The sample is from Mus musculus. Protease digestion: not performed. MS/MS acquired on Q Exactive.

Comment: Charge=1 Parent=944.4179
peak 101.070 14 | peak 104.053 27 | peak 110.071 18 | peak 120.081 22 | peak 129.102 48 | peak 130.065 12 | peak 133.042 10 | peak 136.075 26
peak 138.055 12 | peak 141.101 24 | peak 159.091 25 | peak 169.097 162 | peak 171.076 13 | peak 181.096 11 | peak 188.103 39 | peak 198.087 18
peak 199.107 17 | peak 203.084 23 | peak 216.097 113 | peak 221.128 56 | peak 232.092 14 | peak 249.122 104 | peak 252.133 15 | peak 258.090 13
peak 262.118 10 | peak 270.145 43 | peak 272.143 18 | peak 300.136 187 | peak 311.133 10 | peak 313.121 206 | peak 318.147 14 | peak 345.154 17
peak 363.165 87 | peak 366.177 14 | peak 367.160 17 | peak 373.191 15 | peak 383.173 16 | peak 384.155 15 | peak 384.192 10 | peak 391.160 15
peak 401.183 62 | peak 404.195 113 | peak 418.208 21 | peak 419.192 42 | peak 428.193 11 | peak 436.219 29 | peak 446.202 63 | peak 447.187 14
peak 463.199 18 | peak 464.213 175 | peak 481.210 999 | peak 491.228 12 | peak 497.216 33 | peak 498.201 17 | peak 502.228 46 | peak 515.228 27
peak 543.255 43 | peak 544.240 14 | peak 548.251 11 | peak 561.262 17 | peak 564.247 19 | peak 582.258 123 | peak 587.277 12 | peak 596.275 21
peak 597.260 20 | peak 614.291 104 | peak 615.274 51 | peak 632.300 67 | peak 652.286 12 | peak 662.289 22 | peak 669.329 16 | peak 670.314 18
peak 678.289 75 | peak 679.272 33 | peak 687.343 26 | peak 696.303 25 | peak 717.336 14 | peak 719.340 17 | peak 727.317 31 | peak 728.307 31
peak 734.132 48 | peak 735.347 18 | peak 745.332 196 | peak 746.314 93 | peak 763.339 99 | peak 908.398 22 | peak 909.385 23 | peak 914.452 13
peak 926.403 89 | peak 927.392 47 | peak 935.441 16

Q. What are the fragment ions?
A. 104.053 imm(M); 120.081 imm(F); 136.075 imm(Y); 141.101 int. PA-CO; 169.097 int. PA; 181.096 int. TP-H2O; 188.103 int. NT-CO; 198.087 int. NT-H2O; 199.107 int. TP; 203.084 int. AM; 216.097 int. NT; 221.128 a2; 249.122 b2; 252.133 int. TPA-H2O; 262.118 int. FN; 270.145 int. TPA; 300.136 int. PAM; 313.121 y2; 363.165 b3; 384.155 y3; 401.183 int. TPAM; 436.219 a4; 446.202 b4-H2O; 447.187 b4-NH3; 463.199 y4-H2O; 464.213 b4; 481.210 y4; 543.255 b5-H2O; 544.240 b5-NH3; 561.262 b5; 564.247 y5-H2O; 582.258 y5; 614.291 b6-H2O; 615.274 b6-NH3; 632.300 b6; 678.289 y6-H2O; 679.272 y6-NH3; 696.303 y6; 735.347 a7; 745.332 b7-H2O; 746.314 b7-NH3; 763.339 b7; 926.403 precursor-H2O; 927.392 precursor-NH3

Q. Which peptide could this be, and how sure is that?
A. TFNTPAMY (0.99)

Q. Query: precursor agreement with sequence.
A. Computed m/z 944.4182, giving -0.3 ppm error.

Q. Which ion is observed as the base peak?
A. The peak at m/z 481.210 is y4: the last 4 residues (PAMY), charge 1+.

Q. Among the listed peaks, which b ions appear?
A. b2, b3, b4, b5, b6 and b7.